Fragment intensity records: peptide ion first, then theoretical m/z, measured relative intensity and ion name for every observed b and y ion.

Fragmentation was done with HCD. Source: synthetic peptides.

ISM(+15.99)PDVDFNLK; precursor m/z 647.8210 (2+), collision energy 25
147.11	2	y1
201.12	4	b2
260.20	1	y2
348.16	11	b3
374.24	2	y3
445.21	1	b4
474.25	9	y8^2
521.31	5	y4
547.76	42	y9^2
560.24	1	b5
591.28	9	y10^2
636.34	6	y5
659.31	1	b6
735.40	4	y6
774.33	1	b7
850.43	3	y7
921.40	1	b8
947.48	100	y8
1035.45	1	b9
1094.52	4	y9
1148.53	1	b10
1181.55	3	y10

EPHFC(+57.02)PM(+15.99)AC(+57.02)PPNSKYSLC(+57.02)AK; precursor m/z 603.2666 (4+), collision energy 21
384.66	3	b6^2
422.22	5	y11^3
458.18	7	b7^2
475.56	4	y12^3
491.26	1	y4
493.70	9	b8^2
573.71	7	b9^2
580.60	23	y15^3
584.29	6	y10^2
632.82	100	y11^2
633.95	2	y16^3
671.26	5	b5
682.97	1	y17^3
712.84	28	y12^2
728.65	1	y18^3
748.36	39	y13^2
821.87	3	y14^2
870.40	3	y15^2
915.35	1	b7
986.39	3	b8

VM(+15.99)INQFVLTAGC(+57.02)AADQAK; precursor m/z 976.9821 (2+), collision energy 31
147.11	6	y1
218.15	9	y2
247.11	72	b2
346.21	10	y3
360.20	21	b3
461.24	17	y4
474.24	14	b4
532.27	15	y5
602.30	19	b5
603.31	20	y6
749.37	18	b6
763.34	9	y7
820.36	59	y8
848.43	12	b7
891.40	55	y9
961.52	4	b8
992.45	79	y10
1105.53	100	y11
1204.60	63	y12
1351.67	44	y13
1479.73	17	y14
1593.77	20	y15
1706.85	14	y16